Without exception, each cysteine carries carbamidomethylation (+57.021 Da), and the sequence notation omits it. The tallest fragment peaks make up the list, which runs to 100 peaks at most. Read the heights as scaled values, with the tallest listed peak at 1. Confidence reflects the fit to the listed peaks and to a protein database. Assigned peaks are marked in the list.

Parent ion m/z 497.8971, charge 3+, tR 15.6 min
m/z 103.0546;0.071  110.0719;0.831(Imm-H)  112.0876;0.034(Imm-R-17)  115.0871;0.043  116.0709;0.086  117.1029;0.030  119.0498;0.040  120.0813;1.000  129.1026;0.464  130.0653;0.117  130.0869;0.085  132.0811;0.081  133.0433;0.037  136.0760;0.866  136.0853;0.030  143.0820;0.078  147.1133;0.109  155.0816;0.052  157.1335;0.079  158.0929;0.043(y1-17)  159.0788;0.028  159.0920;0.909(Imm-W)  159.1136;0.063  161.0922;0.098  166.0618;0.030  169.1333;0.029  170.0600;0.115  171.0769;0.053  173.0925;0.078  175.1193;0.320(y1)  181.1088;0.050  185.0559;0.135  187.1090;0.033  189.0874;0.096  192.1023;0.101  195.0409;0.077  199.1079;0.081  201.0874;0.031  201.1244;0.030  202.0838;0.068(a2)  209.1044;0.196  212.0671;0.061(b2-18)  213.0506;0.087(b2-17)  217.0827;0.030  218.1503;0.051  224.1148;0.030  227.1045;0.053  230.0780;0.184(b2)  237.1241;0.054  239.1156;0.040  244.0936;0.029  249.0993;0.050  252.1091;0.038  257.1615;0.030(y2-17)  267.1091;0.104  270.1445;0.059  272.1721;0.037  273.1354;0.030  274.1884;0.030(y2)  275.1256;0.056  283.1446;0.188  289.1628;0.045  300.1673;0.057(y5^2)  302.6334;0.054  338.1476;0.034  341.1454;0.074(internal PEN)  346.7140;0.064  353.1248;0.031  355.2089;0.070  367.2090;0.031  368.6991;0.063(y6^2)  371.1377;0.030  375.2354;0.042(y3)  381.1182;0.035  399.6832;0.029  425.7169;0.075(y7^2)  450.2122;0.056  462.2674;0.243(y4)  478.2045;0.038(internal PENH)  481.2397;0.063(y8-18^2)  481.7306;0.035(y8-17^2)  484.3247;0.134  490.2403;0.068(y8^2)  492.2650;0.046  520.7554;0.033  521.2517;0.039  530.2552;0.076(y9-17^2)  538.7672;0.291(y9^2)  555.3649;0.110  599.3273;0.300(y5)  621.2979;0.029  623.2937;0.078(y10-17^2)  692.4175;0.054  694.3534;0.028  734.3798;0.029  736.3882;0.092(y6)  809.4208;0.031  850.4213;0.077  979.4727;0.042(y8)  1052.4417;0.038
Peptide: DNWPENHHSTVR, probability 0.99
Modifications: none | Molecular formula: C63H90N22O21 | Theoretical neutral mass: 1490.6651 Da | Precursor error: +2.9 ppm | Matched intensity: 39% | Protein: Activator of 90 kDa heat shock protein ATPase (EmuJ_000241900, A0A087W232) | Position in protein: 288-299 | Residues the ladder does not order: D1-N2

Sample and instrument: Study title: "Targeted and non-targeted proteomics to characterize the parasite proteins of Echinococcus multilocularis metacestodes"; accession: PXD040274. The analysed material came from Echinococcus multilocularis. The peptides come from proteins digested with trypsin. Ions fragmented via HCD.